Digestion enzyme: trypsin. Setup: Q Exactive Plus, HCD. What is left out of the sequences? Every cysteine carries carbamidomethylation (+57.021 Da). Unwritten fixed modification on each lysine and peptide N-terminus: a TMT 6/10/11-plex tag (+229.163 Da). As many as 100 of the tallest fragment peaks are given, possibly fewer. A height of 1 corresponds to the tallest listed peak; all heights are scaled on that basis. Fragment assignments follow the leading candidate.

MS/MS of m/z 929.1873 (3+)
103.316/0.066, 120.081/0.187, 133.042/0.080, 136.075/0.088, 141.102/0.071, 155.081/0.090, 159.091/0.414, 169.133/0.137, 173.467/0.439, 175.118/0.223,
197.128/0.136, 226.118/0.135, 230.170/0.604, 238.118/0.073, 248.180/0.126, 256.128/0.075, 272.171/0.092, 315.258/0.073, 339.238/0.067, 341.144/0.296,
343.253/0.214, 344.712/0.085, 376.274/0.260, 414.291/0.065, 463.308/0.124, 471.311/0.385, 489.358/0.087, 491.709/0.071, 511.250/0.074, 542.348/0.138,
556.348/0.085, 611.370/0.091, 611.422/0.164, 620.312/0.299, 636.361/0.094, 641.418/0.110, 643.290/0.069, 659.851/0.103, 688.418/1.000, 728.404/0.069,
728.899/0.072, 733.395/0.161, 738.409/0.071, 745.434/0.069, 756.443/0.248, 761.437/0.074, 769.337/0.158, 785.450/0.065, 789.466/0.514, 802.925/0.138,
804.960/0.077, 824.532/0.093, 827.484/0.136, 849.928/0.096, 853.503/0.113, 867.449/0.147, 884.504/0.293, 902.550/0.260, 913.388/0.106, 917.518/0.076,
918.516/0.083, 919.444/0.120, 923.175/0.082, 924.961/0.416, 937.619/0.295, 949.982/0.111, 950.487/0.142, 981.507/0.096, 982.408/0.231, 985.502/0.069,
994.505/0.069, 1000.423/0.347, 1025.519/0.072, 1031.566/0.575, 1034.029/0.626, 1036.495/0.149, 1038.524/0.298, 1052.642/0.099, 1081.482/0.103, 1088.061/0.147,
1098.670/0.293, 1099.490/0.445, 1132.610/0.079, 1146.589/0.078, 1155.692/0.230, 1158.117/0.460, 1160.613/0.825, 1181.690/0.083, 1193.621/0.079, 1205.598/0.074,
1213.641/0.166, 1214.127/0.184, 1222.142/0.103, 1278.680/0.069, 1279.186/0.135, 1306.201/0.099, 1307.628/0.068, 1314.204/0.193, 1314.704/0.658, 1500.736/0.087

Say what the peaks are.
{"y1": 175.12, "y5": 611.42, "y7": 824.53, "y8": 937.62, "y9": 1052.64, "y10": 1181.69, "y18++": 1158.12, "y19++": 1222.14, "b1": 343.25, "b2": 471.31, "b6++": 556.35, "b7++": 636.36, "b9++": 738.41, "b10++": 802.93, "b11++": 867.45, "b12++": 924.96, "b13++": 981.51, "b14++": 1038.52, "b15++": 1088.06, "b19++": 1306.20, "y19-NH3++": 1213.64, "a1": 315.26, "precursor-H2O+++": 923.18, "imm(F)": 120.08, "imm(C(cam))": 133.04, "intact tag": 230.17}

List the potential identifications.
LQPGKECGFEEDINVPLIIR [90%]